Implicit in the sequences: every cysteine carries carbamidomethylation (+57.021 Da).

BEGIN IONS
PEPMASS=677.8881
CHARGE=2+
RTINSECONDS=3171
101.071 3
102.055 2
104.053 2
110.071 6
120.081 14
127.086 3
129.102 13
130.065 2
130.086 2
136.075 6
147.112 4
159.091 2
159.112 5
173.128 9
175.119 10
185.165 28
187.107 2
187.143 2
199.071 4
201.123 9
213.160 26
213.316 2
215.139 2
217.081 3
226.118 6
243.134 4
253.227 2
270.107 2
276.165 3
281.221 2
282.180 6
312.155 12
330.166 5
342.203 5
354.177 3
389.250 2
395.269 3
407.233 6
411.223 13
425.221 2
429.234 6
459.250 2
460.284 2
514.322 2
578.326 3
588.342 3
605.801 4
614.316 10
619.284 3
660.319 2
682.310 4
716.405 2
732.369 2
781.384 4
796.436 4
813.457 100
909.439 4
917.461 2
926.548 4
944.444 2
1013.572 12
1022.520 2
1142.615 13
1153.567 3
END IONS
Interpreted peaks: 175.119: y1 +R; 276.165: y2 +T; 389.250: y3 +L; 460.284: y4 +A; 588.342: y5 +Q; 716.405: y6 +Q; 813.457: y7 +P; 407.233: y7++; 926.548: y8 +I; 1013.572: y9 +S; 1142.615: y10 +E; 213.160: b2 +VL; 342.203: b3 +E; 429.234: b4 +S; 796.436: y7-NH3; 411.223: b4-H2O; 185.165: a2; 187.143: internal-LT-CO; 199.071: internal-ES-H2O; 215.139: internal-LT; 217.081: internal-ES; 226.118: internal-PQ; 243.134: internal-LE; 312.155: internal-LES-H2O; 330.166: internal-LES; 354.177: internal-PQQ; 101.071: immonium Q; 102.055: immonium E
Potential peptides: {"VLESIPQQALTR": "99%"}
Modified residues: none; Molecular formula: C59H103N17O19; Precursor error: +0.0 ppm; Share of listed intensity explained: 66%; Protein match: MICOS complex subunit MIC60 (DPMN_163052, A0A9D4ERE5); Organism: Dreissena polymorpha; Precursor neutral mass: 1353.762 Da; Order taken from the database: V1-L2
Further peaks fit a co-eluting peptide: TVMLQVGESAYR, charge 2, m/z 677.35; its peaks: 201.123: b2; 682.310: y6; 781.384: y7; 909.439: y8; 1022.520: y9; 1153.567: y10

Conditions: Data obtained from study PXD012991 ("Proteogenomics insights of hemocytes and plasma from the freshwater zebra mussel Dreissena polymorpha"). Sample species: Dreissena polymorpha. Digestion was done with trypsin. The mass spectrometer was Q Exactive.